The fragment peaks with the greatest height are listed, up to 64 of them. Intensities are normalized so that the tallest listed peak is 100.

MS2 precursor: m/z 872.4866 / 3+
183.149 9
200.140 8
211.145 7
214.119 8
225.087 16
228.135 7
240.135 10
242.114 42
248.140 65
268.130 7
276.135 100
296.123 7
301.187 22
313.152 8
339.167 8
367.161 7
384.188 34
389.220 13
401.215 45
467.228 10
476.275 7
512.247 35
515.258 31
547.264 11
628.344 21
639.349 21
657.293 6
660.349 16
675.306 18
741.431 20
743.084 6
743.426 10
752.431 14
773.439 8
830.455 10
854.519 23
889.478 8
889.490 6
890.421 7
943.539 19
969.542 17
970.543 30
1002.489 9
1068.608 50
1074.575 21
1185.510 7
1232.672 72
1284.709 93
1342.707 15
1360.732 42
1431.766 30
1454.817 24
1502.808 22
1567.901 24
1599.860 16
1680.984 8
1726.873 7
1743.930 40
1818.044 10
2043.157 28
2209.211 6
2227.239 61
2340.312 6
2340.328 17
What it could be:
#1 [+57.0215]-FALPSPQHILGLPIGQHIYLSTR [75%]
Measured neutral mass: 2614.438 Da
Explained peaks: 639.349: y5; 752.431: y6; 889.490: y7; 1074.575: y9; 1284.709: y11; 1454.817: y13; 1567.901: y14; 1680.984: y15; 1818.044: y16; 2043.157: y18; 2227.239: y20; 743.084: y20^3+; 276.135: b2; 389.220: b3; 2340.312: b21; 248.140: a2; 313.152: SPQ internal; 547.264: PSPQH internal; 660.349: PSPQHI internal

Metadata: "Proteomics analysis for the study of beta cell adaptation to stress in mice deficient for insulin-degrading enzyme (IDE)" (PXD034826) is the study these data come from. The sample comes from Mus musculus. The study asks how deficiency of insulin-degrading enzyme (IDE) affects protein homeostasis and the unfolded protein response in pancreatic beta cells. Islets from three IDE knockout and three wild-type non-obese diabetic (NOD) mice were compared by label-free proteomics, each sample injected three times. Experimental condition: strain: NOD; material: pancreatic islets. Cleavage enzyme: trypsin. Measured on timsTOF. Fragment peaks have been charge-reduced to 1+ wherever their charge could be determined.